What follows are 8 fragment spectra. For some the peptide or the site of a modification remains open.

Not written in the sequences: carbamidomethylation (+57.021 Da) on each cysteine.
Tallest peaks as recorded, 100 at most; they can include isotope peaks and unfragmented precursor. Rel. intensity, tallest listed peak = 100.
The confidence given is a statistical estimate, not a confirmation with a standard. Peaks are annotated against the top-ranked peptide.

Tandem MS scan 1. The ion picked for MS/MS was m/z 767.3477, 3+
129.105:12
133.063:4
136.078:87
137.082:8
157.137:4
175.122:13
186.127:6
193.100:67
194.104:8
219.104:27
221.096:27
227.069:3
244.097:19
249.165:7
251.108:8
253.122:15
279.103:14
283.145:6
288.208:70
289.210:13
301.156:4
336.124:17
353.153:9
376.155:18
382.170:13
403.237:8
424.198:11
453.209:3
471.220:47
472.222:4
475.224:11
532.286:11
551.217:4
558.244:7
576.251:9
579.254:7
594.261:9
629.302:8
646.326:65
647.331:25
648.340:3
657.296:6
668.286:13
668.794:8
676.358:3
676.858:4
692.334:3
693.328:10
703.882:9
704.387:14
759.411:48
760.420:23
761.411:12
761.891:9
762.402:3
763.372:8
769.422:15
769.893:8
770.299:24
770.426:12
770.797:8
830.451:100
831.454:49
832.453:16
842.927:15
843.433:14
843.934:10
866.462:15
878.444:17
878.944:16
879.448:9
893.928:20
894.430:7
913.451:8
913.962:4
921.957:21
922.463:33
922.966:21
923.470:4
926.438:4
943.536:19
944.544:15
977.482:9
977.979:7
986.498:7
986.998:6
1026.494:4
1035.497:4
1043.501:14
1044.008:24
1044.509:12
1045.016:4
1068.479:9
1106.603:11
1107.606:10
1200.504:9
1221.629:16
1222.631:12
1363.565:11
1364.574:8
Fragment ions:
- y(7), 830.451
- imm(Y), 136.078
- y(2), 288.208
- y(5), 646.326
- y(7) isotope, 831.454
- y(6), 759.411
- y(5) isotope, 647.331
- y(6) isotope, 760.420
- y(8), 943.536
- y(15)++, 878.444
- internal-YDG, 336.124
- y(7) 2nd isotope, 832.453
- y(15)++ isotope, 878.944
- y(10), 1221.629
- y(8) isotope, 944.544
- y(14)++, 842.927
- y(14)++ isotope, 843.433
- y(12)++ isotope, 704.387
- y(1), 175.122
- y(2) isotope, 289.210
- y(10) isotope, 1222.631
- y(4), 532.286
- y(9), 1106.603
- y(9) isotope, 1107.606
- y(14)++ 2nd isotope, 843.934
- y(12)++, 703.882
- y(15)++ 2nd isotope, 879.448
- imm(Y) isotope, 137.082
- y(3), 403.237
- y(5)-NH3, 629.302
- internal-DGK, 301.156
- y(5) 2nd isotope, 648.340
Shortlist:
1. HDQYAYDGKDYIALNEDLR as its M+1 isotope, probability 65%
2. HDQ[Deamidated]YAYDGKDYIALNEDLR, probability 25%
The extra dalton could be deamidation or an isotope peak.

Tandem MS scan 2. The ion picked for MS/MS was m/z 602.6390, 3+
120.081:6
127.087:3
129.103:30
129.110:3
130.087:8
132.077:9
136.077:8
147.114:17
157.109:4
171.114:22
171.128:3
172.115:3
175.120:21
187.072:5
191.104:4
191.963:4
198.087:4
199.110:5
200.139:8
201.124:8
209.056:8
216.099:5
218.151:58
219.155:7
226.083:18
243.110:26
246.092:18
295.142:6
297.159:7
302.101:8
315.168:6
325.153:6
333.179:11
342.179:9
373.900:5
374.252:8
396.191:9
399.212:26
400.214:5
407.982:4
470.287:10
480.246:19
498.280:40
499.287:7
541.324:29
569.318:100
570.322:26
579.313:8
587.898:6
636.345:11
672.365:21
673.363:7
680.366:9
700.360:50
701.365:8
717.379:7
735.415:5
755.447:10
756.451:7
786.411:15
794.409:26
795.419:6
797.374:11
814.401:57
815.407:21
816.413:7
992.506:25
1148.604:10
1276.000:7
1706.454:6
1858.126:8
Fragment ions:
- y(2), 218.151
- y(1)-H2O, 129.103
- y(7), 794.409
- y(4), 480.246
- y(1), 147.114
- y(3), 333.179
- y(6), 680.366
- y(2)-NH3, 201.124
- y(5), 579.313
- y(1)-NH3, 130.087
- y(2)-H2O, 200.139
- y(2) isotope, 219.155
- imm(F), 120.081
- y(3)-H2O, 315.168
- y(7) isotope, 795.419
Shortlist:
1. KNQVAMNPQNTVFDAK as its M+1 isotope, probability 80%

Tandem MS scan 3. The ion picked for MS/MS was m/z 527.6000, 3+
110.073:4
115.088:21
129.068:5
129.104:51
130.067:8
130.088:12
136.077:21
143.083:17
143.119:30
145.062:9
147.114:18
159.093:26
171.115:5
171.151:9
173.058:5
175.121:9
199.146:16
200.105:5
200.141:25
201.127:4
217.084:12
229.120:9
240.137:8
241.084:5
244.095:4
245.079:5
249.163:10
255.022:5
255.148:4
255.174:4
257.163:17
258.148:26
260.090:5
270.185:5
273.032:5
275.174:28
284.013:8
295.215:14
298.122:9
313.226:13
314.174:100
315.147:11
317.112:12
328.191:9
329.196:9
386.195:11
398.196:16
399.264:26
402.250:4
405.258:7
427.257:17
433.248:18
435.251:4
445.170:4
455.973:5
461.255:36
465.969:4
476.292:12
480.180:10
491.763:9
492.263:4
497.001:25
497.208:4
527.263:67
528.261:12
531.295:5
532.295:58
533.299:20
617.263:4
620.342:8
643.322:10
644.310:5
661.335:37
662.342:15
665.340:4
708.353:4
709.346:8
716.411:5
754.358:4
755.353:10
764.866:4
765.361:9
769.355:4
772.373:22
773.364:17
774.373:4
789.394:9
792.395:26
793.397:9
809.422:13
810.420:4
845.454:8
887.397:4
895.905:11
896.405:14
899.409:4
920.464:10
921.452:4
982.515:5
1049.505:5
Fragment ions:
- y(4), 532.295
- y(1)-H2O, 129.104
- y(5), 661.335
- y(3), 461.255
- y(2), 275.174
- b(8), 792.395
- imm(W), 159.093
- y(2)-NH3, 258.148
- b(2), 200.141
- y(6)-NH3, 772.373
- imm(Y), 136.077
- y(4) isotope, 533.299
- y(1), 147.114
- y(2)-H2O, 257.163
- y(5) isotope, 662.342
- b(3)-H2O, 295.215
- b(3), 313.226
- b(4), 476.292
- y(1)-NH3, 130.088
- internal-GSGD, 317.112
- y(6)-H2O++, 386.195
- b(9), 920.464
- y(5)-H2O, 643.322
- y(6), 789.394
- b(8) isotope, 793.397
- b(6), 620.342
- b(10), 1049.505
- internal-SGD, 260.090
- y(5)-NH3, 644.310
- y(7)-NH3, 887.397
Shortlist:
1. AKLYGSGDQEAWQK, probability 99%
Error: +9.5 ppm | Order not fixed by the main ion series: A1-K2, G5-S6, G7-D8

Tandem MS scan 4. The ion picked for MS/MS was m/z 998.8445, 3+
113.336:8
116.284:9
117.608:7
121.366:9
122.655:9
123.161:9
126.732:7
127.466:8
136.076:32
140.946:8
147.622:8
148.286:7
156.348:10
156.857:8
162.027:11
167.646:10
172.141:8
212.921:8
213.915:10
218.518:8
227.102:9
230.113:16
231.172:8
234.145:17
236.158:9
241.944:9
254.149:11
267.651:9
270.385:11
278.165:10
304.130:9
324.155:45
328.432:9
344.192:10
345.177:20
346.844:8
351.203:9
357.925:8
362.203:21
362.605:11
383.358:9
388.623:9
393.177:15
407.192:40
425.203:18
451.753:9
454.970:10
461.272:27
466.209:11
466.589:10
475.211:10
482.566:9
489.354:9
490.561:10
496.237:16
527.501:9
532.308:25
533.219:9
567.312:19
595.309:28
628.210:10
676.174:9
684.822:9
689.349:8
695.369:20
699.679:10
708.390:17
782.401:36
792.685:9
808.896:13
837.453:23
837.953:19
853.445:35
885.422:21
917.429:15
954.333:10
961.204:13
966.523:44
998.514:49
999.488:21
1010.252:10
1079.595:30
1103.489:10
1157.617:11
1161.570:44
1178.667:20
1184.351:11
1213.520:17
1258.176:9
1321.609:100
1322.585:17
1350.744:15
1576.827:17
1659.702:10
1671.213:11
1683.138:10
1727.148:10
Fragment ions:
- b(11), 1321.609
- internal-PPE, 324.155
- b(10), 1161.570
- y(9), 966.523
- y(7), 782.401
- y(8), 853.445
- imm(Y), 136.076
- y(10), 1079.595
- internal-PPETAV, 595.309
- y(4), 461.272
- y(5), 532.308
- y(16)++, 837.453
- b(8), 885.422
- y(3), 362.203
- y(6), 695.369
- y(3)-NH3, 345.177
- y(11), 1178.667
- y(16)++ isotope, 837.953
- internal-PPET, 425.203
- y(15), 1576.827
- y(2), 234.145
- internal-PPETA, 496.237
- y(13), 1350.744
- internal-ASYA, 393.177
- y(3)-H2O, 344.192
Shortlist:
1. KEGILNDDIYCPPETAVLLASYAVQSK, probability 99%
Error: +2.0 ppm | Order not fixed by the main ion series: K1-D8, I9-Y10, P13-E14, T15-A16, S26-K27

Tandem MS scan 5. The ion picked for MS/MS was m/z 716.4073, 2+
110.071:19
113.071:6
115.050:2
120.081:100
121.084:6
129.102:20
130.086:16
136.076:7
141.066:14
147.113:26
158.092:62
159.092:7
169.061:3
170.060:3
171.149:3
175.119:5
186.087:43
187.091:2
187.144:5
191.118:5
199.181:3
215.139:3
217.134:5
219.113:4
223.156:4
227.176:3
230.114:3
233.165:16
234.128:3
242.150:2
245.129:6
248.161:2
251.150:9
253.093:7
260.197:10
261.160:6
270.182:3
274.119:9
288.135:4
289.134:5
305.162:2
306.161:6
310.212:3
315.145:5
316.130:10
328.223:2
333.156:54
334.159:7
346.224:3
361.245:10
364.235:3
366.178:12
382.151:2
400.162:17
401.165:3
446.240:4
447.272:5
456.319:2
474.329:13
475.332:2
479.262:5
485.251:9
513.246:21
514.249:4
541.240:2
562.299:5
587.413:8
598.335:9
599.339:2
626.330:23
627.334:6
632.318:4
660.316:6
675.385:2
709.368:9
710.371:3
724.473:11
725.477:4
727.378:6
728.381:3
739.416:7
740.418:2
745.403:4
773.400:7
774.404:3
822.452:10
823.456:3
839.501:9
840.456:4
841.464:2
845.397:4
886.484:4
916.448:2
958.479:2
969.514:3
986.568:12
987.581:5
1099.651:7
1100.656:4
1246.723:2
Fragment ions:
- imm(F), 120.081
- a(2), 158.092
- b(3), 333.156
- b(2), 186.087
- y(1), 147.113
- internal-LFDH, 513.246
- y(1)-H2O, 129.102
- imm(H), 110.071
- internal-FDH, 400.162
- y(1)-NH3, 130.086
- internal-FL-CO, 233.165
- y(4), 474.329
- y(8), 986.568
- internal-DHL, 366.178
- y(6), 724.473
- y(2), 260.197
- b(3)-NH3, 316.130
- y(3), 361.245
- y(7), 839.501
- internal-HL, 251.150
- y(5), 587.413
- internal-DH, 253.093
- b(3) isotope, 334.159
- y(9), 1099.651
- imm(F) isotope, 121.084
- internal-FL, 261.160
- b(3)-H2O, 315.145
- internal-AFLF, 479.262
- internal-LT-CO, 187.144
- internal-AF-CO, 191.118
- b(7), 845.397
- internal-LFDH isotope, 514.249
- y(6) isotope, 725.477
- internal-AF, 219.113
- y(9) isotope, 1100.656
- b(4), 446.240
- internal-HL-CO, 223.156
- internal-LLT-H2O, 310.212
- internal-LL, 227.176
- internal-LT, 215.139
- b(2)-NH3, 169.061
- internal-LL-CO, 199.181
- internal-FDH isotope, 401.165
- internal-HLL, 364.235
- b(8), 958.479
- internal-LLT, 328.223
- y(10), 1246.723
- a(3), 305.162
- y(4)-H2O, 456.319
- y(4) isotope, 475.332
- b(2) isotope, 187.091
Shortlist:
1. NAFLFDHLLTLK, probability 99%
Error: +5.5 ppm | Order not fixed by the main ion series: N1-A2

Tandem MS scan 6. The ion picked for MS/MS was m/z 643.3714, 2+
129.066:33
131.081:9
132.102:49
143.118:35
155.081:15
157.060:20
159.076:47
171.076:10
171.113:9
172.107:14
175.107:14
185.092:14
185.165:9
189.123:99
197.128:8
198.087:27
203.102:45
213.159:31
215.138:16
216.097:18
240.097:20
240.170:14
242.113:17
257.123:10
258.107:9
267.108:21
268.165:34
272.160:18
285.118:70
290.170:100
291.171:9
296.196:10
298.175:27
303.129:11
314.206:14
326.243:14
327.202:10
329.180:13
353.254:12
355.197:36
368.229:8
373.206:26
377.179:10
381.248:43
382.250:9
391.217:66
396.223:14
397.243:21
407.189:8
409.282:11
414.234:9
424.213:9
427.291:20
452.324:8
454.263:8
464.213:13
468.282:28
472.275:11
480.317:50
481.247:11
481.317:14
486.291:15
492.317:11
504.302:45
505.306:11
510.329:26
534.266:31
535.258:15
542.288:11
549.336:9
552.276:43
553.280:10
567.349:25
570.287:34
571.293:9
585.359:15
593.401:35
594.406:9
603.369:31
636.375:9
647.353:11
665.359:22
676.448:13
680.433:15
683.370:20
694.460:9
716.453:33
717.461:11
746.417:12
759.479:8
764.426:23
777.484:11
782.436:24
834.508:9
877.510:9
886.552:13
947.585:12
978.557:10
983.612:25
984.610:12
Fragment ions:
- y(3), 290.170
- y(2), 189.123
- b(4)-H2O, 285.118
- y(4), 391.217
- internal-PGILV, 480.317
- y(1), 132.102
- internal-AS, 159.076
- internal-TT, 203.102
- y(5), 504.302
- internal-PGIL, 381.248
- b(7)-H2O, 552.276
- internal-SPGI, 355.197
- internal-PGILVL, 593.401
- b(7), 570.287
- internal-PGI, 268.165
- y(7), 716.453
- b(2), 129.066
- y(6), 603.369
- internal-LV, 213.159
- b(3)-H2O, 198.087
- y(4)-H2O, 373.206
- y(10), 983.612
- b(9), 782.436
- b(9)-H2O, 764.426
- b(8)-H2O, 665.359
- internal-LVLT, 427.291
- b(8), 683.370
- y(3)-H2O, 272.160
- b(3), 216.097
- internal-SPG, 242.113
- internal-LT, 215.138
- internal-PG, 155.081
- y(6)-H2O, 585.359
- y(5)-H2O, 486.291
- internal-SP, 185.092
- internal-ILV, 326.243
- internal-TT-CO, 175.107
- internal-PGILV isotope, 481.317
- internal-VLT, 314.206
- y(9), 886.552
- y(10) isotope, 984.610
- b(4), 303.129
- y(5) isotope, 505.306
- a(7), 542.288
- y(7) isotope, 717.461
- b(7)-H2O isotope, 553.280
- b(11)-H2O, 978.557
- internal-VLT-H2O, 296.196
- internal-LV-CO, 185.165
- internal-PGILVL isotope, 594.406
- y(2)-H2O, 171.113
- b(10)-H2O, 877.510
- internal-PGIL isotope, 382.250
- b(7) isotope, 571.293
- internal-AS-CO, 131.081
- y(3) isotope, 291.171
- internal-LT-H2O, 197.128
Shortlist:
1. GASSPGILVLTTGL, probability 99%
Error: -0.5 ppm | Order not fixed by the main ion series: G1-A2, G6-I7

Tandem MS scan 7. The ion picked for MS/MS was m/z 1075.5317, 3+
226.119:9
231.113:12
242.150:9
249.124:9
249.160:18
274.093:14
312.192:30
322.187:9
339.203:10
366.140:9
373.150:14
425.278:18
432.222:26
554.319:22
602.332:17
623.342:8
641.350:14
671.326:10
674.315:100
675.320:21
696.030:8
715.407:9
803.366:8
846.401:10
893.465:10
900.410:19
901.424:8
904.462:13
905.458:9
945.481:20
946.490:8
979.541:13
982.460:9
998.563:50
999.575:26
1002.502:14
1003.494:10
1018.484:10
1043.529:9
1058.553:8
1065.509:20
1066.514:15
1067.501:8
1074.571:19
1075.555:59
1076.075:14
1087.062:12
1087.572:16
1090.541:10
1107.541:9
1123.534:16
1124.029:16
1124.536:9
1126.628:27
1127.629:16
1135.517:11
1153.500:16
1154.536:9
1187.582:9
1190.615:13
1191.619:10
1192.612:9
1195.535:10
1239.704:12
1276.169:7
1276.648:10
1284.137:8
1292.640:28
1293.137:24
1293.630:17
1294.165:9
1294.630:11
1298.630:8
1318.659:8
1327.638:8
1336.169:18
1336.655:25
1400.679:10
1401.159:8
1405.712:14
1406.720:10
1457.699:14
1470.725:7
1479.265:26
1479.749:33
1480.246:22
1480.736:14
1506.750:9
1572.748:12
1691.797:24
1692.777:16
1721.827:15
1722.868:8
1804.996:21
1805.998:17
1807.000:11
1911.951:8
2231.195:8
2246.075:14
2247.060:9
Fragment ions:
- y(7), 674.315
- b(3), 312.192
- y(24)++, 1292.640
- y(16), 1691.797
- y(24)++ isotope, 1293.137
- b(5), 554.319
- y(7) isotope, 675.320
- y(9), 900.410
- y(25)++, 1336.169
- b(4), 425.278
- y(24)++ 2nd isotope, 1293.630
- y(21)++, 1123.534
- y(21)++ isotope, 1124.029
- y(14), 1457.699
- b(6), 641.350
- y(21), 2246.075
- b(9), 979.541
- internal-PLQ, 339.203
- y(26)++, 1400.679
- y(16)++, 846.401
- y(12), 1195.535
- y(21)++ 2nd isotope, 1124.536
- y(22)++, 1187.582
- internal-PAG, 226.119
- y(25)-NH3++, 1327.638
- y(8), 803.366
- y(24)-NH3++, 1284.137
- b(6)-H2O, 623.342
- b(23)++, 1276.169
Shortlist:
1. TPILESPLQPSELQPHYVASHPEPPAGFEG, probability 90%
Error: -2.9 ppm | Order not fixed by the main ion series: T1-I3, P7-L8, P10-Q14, P15-H16, Y17-V18, A19-H21, P24-G30

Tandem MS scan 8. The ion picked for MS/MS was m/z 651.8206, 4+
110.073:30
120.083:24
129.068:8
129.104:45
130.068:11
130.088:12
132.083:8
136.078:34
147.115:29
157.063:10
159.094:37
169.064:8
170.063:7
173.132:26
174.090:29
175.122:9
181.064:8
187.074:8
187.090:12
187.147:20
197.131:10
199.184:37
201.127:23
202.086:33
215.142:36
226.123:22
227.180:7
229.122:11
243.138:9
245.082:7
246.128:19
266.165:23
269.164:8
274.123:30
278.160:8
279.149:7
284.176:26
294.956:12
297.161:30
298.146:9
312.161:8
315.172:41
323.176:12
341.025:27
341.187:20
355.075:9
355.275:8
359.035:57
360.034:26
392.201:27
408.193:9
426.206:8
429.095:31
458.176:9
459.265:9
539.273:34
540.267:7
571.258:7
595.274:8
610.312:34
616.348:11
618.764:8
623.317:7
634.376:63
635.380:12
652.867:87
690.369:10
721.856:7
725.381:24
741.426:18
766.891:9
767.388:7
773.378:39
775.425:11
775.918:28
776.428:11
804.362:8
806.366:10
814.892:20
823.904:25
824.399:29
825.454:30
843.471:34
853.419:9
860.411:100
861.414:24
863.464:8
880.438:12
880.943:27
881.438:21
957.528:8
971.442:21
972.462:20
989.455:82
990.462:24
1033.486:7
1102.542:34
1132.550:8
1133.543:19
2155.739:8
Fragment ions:
- y(7), 860.411
- y(8), 989.455
- y(1)-H2O, 129.104
- internal-NSL, 315.172
- y(6), 773.378
- y(4), 539.273
- imm(Y), 136.078
- y(9), 1102.542
- y(5), 610.312
- internal-NSL-H2O, 297.161
- y(1), 147.115
- y(3), 392.201
- imm(F), 120.083
- y(8) isotope, 990.462
- y(7) isotope, 861.414
- y(8)-H2O, 971.442
- y(1)-NH3, 130.088
- b(3)++, 187.090
- y(2), 278.160
- b(2), 245.082
Shortlist:
1. DEKQRDKVSSKNSLESYAFNMK, probability 99%
Error: -4.5 ppm | Order not fixed by the main ion series: D1-E2, Q4-S13

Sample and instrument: The sample derives from Homo sapiens. Fragmentation = HCD.